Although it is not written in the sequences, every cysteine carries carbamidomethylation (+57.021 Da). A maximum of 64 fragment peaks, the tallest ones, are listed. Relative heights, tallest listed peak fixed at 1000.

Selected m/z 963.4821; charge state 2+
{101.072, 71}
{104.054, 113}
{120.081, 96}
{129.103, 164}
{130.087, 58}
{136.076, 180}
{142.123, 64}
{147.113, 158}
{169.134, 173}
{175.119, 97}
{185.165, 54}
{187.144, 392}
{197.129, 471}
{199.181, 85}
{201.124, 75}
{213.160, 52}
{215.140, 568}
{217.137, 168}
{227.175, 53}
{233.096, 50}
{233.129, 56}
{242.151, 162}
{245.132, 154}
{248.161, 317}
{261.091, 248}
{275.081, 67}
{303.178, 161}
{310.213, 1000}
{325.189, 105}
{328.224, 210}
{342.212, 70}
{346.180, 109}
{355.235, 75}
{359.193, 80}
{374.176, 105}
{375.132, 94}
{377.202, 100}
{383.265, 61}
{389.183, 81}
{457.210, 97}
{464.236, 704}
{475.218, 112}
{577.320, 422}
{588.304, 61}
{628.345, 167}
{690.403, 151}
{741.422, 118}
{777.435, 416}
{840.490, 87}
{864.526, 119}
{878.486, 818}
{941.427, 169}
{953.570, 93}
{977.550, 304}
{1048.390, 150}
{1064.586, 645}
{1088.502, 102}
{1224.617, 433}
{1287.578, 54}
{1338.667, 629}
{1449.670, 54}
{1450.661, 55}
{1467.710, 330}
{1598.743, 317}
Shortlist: {"ITIMENCSVTSLLSETK": "99%"}
PTMs: only the fixed ones | Molecular formula: C80H140N20O30S2 | Calculated monoisotopic mass: 1924.9486 Da | Intensity explained: 77% | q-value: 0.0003 | Precursor neutral mass: 1924.950 Da
Fragment assignments:
{101.072, 71} [?]
{104.054, 113} [imm. M]
{120.081, 96} [?]
{129.103, 164} [y1-H2O]
{130.087, 58} [y1-NH3]
{136.076, 180} [?]
{142.123, 64} [?]
{147.113, 158} [y1]
{169.134, 173} [?]
{175.119, 97} [?]
{185.165, 54} [?]
{187.144, 392} [a2]
{197.129, 471} [b2-H2O]
{199.181, 85} [internal-LL-CO]
{201.124, 75} [internal-VT]
{213.160, 52} [?]
{215.140, 568} [b2]
{217.137, 168} [internal-IM-CO]
{227.175, 53} [internal-LL]
{233.096, 50} [internal-ME-CO]
{233.129, 56} [?]
{242.151, 162} [?]
{245.132, 154} [internal-IM]
{248.161, 317} [y2]
{261.091, 248} [internal-ME]
{275.081, 67} [internal-NC]
{303.178, 161} [?]
{310.213, 1000} [b3-H2O]
{325.189, 105} [?]
{328.224, 210} [b3]
{342.212, 70} [?]
{346.180, 109} [internal-TIM]
{355.235, 75} [?]
{359.193, 80} [y3-H2O]
{374.176, 105} [internal-IME]
{375.132, 94} [internal-MEN]
{377.202, 100} [y3]
{383.265, 61} [?]
{389.183, 81} [?]
{457.210, 97} [?]
{464.236, 704} [y4]
{475.218, 112} [?]
{577.320, 422} [y5]
{588.304, 61} [b5]
{628.345, 167} [?]
{690.403, 151} [y6]
{741.422, 118} [?]
{777.435, 416} [y7]
{840.490, 87} [?]
{864.526, 119} [?]
{878.486, 818} [y8]
{941.427, 169} [?]
{953.570, 93} [?]
{977.550, 304} [y9]
{1048.390, 150} [?]
{1064.586, 645} [y10]
{1088.502, 102} [?]
{1224.617, 433} [y11]
{1287.578, 54} [?]
{1338.667, 629} [y12]
{1449.670, 54} [?]
{1450.661, 55} [?]
{1467.710, 330} [y13]
{1598.743, 317} [y14]

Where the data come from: The sample derives from Trypanosoma brucei. Sample conditions: material: cells; time: bloodstream form. Proteins were digested with trypsin. Instrument = Q Exactive. Charge deconvolution was applied to those fragments whose charge was readable.